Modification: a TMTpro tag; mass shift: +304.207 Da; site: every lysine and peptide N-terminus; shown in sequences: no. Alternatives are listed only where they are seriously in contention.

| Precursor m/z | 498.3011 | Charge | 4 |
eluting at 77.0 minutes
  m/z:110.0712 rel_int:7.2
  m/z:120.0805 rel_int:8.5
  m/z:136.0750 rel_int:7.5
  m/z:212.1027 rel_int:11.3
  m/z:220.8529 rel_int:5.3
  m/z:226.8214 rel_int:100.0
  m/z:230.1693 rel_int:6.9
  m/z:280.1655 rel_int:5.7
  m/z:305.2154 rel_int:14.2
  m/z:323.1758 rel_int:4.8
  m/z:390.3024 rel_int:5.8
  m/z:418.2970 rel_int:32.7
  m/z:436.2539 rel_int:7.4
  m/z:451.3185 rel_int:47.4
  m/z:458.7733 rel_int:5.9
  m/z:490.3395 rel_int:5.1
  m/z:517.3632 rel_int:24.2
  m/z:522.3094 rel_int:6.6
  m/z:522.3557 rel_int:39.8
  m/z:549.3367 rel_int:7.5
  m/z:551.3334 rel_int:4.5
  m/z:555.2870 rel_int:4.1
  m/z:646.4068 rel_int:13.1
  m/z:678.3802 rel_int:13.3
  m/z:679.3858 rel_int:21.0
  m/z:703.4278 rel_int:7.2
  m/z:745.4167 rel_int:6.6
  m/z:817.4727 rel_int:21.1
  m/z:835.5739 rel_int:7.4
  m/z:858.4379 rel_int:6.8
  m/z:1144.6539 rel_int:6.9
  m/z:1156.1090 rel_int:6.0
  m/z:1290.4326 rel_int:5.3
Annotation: y1 (451.3185), y2 (522.3557), b1 (418.2970), b2 (517.3632), b3 (646.4068), b4 (703.4278), b5 (817.4727), b8 (1144.6539), a1 (390.3024), int. PN (212.1027), whole tag (305.2154)
Ranking:
1) LVEGNVLDPNLAK [99%]
Mods: only the fixed ones | Elemental formula: C77[13C]14H154N18[15N]4O26 | Calculated monoisotopic mass: 1989.1756 Da | Intensity explained: 47% | Cleavages seen: 8 of 12 | Source protein: Methyltransferase (Bd0975, Q6MP88) | Location: 113-125 | Observed mass: 1989.175 Da

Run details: The sample material stems from Bdellovibrio bacteriovorus HD100. Conditions of this sample: strain: HD100 and K-12 MG1655; material: cell pellet; genotype: wild type; medium: Ca/HEPES buffer. For digestion, trypsin was used. Instrument = Orbitrap Fusion Lumos.